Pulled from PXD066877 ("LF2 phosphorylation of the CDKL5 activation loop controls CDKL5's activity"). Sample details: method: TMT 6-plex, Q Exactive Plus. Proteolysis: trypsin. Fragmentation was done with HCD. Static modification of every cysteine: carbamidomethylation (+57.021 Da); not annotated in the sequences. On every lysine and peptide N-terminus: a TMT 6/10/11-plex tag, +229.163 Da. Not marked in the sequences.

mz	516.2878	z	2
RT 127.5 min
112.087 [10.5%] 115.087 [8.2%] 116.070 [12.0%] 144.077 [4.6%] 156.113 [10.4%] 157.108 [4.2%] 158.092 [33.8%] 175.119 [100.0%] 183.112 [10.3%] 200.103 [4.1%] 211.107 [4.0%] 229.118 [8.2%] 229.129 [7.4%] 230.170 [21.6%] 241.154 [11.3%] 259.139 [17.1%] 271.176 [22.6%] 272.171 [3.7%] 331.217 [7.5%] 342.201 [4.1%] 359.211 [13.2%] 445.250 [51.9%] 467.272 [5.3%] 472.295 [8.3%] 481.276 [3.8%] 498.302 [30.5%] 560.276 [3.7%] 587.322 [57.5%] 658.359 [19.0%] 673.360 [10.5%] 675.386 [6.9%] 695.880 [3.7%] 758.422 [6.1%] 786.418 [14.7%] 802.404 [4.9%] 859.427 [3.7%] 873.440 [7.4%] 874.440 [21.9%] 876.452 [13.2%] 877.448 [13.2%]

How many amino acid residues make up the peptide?
It contains 7 residues.

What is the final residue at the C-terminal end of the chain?
Arginine (R)

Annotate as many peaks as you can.
y(1) (175.119) | y(4) (445.250) | y(5) (560.276) | y(6) (673.360) | b(1) (359.211) | b(2) (472.295) | b(3) (587.322) | b(4) (658.359) | b(5) (786.418) | y(1)-H2O (157.108) | y(1)-NH3 (158.092) | y(2)-NH3 (229.129) | a(1) (331.217) | a(5) (758.422) | int AQ (200.103) | int LD (229.118) | R-NH3 immonium (112.087) | cleaved tag (230.170)

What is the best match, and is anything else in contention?
ELDAQAR (confidence 99%)

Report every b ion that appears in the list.
b1, b2, b3, b4 and b5.

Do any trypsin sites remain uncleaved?
Missed cleavages: none.